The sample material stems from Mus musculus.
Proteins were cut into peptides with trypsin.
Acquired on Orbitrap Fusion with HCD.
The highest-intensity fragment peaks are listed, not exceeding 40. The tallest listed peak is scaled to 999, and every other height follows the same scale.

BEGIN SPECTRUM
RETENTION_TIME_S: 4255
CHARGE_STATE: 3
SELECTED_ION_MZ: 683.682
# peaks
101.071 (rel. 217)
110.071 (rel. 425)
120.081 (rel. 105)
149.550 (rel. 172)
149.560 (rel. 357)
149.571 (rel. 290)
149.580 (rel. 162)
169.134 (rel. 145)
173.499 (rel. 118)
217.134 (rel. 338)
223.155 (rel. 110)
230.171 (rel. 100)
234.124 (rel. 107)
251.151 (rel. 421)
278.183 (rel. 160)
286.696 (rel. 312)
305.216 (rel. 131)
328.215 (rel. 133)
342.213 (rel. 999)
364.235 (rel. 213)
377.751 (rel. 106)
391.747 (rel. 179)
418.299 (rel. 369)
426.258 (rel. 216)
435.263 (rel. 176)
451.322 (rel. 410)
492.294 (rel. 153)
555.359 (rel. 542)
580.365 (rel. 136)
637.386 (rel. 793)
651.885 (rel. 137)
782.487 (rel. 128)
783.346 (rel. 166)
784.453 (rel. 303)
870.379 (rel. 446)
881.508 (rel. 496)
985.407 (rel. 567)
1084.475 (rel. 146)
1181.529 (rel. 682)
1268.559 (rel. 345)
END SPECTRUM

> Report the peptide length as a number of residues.
A total of 15 residues.

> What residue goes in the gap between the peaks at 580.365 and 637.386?
Taking the difference yields 57.021, in agreement with glycine (G), residue mass 57.021.

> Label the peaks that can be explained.
451.32 y1+
580.37 y2+
637.39 y3+
784.45 y4+
881.51 y5+
251.15 b2+
364.24 b3+
492.29 b4+
223.16 a2+
101.07 immonium Q
110.07 immonium H
120.08 immonium F
305.22 tag ion

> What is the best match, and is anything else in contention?
LHLQGQTM[Oxidation]QDPFGEK[TMTpro] (99%)

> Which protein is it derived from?
Ubiquitin-conjugating enzyme E2 Z (Ube2z, Q3UE37), residues 292 to 306.

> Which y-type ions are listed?
y1, y2, y3, y4 and y5.

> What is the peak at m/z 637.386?
Identity of m/z 637.386: y3+ - the last 3 residues (GEK), charge 1+.

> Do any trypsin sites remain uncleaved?
There are none.